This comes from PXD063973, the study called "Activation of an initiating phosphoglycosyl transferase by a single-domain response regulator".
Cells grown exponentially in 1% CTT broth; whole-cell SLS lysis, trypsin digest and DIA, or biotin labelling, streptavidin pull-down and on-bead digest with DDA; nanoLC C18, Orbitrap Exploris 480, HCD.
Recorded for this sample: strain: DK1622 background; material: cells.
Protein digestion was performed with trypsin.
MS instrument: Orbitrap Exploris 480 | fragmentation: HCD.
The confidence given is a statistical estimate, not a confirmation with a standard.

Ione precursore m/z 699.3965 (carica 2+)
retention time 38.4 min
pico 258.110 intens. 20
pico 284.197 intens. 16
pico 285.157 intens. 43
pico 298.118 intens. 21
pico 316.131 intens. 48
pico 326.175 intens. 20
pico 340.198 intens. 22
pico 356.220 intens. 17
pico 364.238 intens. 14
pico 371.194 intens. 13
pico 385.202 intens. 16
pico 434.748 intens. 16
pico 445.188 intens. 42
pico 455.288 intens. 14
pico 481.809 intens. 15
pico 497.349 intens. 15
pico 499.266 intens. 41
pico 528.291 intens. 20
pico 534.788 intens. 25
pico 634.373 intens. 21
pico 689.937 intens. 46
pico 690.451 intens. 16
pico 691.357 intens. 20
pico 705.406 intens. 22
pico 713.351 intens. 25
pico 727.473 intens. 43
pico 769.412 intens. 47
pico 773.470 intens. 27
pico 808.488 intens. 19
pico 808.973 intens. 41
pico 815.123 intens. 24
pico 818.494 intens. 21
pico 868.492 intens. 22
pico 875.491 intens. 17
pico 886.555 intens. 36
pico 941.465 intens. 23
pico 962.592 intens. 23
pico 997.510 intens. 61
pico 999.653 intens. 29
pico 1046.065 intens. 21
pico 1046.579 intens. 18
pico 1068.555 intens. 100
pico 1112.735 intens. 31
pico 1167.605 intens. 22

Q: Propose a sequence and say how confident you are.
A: ILEVGQEVEAVVL
Probability correct: 99%

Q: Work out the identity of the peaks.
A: 285.157 (internal VGQ), 356.220 (b3+), 455.288 (b4+), 769.412 (b7+), 868.492 (b8+), 997.510 (b9+), 1068.555 (b10+), 1167.605 (b11+)

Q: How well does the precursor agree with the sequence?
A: The mass error is -2.1 ppm, as the calculated m/z is 699.3979.

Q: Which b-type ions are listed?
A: b3, b4, b7, b8, b9, b10 and b11.

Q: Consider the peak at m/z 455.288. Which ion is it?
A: m/z 455.288 is assigned as b4+, that is, the first 4 residues (ILEV), charge 1+.